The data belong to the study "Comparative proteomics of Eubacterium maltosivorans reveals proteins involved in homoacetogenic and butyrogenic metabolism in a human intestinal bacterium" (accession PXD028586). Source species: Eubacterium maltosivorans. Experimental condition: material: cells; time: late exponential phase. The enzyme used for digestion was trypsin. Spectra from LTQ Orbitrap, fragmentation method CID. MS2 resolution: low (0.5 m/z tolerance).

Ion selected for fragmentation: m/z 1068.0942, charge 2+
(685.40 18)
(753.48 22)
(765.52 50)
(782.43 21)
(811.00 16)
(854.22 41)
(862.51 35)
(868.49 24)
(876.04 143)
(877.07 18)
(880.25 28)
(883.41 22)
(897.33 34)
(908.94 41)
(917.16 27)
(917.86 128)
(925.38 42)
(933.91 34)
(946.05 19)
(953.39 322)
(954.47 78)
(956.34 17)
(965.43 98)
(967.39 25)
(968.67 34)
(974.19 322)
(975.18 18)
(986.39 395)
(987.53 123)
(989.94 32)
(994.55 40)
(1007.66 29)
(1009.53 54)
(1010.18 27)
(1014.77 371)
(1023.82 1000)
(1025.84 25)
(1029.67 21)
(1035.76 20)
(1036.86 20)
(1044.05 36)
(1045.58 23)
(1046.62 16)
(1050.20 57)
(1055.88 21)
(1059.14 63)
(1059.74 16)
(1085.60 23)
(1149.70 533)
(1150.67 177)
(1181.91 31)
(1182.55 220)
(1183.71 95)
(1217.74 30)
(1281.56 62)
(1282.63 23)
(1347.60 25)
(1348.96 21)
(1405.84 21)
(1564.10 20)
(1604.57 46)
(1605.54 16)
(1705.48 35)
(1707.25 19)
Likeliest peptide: GVLDGGAQRVPVPTGSLTQLVA (99%)
Precursor error: -0.4 ppm
Bonds covered: 11 of 21
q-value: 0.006
Protein's organism: Eubacterium maltosivorans
Measured neutral mass: 2134.174 Da
Specificity: one end was not made by the enzyme
Residues whose order the peaks leave open: G1-V2, L3-D4, G5-R9, P13-T14, G15-L17, T18-Q19
What each peak is:
(685.40 18) none
(753.48 22) none
(765.52 50) none
(782.43 21) none
(811.00 16) none
(854.22 41) b9
(862.51 35) none
(868.49 24) none
(876.04 143) y18^2+
(877.07 18) none
(880.25 28) none
(883.41 22) none
(897.33 34) none
(908.94 41) none
(917.16 27) none
(917.86 128) b19^2+
(925.38 42) a10
(933.91 34) none
(946.05 19) none
(953.39 322) b10
(954.47 78) b10 13C
(956.34 17) none
(965.43 98) b20-NH3^2+ or b20-H2O^2+
(967.39 25) none
(968.67 34) none
(974.19 322) b20^2+
(975.18 18) none
(986.39 395) y10
(987.53 123) y10 13C
(989.94 32) y20^2+
(994.55 40) none
(1007.66 29) none
(1009.53 54) none
(1010.18 27) none
(1014.77 371) none
(1023.82 1000) b21^2+
(1025.84 25) none
(1029.67 21) none
(1035.76 20) none
(1036.86 20) none
(1044.05 36) none
(1045.58 23) none
(1046.62 16) none
(1050.20 57) none
(1055.88 21) none
(1059.14 63) p-H2O^2+
(1059.74 16) none
(1085.60 23) y11
(1149.70 533) b12
(1150.67 177) b12 13C
(1181.91 31) none
(1182.55 220) y12
(1183.71 95) y12 13C
(1217.74 30) none
(1281.56 62) y13
(1282.63 23) y13 13C
(1347.60 25) b14
(1348.96 21) none
(1405.84 21) none
(1564.10 20) none
(1604.57 46) b17
(1605.54 16) b17 13C
(1705.48 35) none
(1707.25 19) none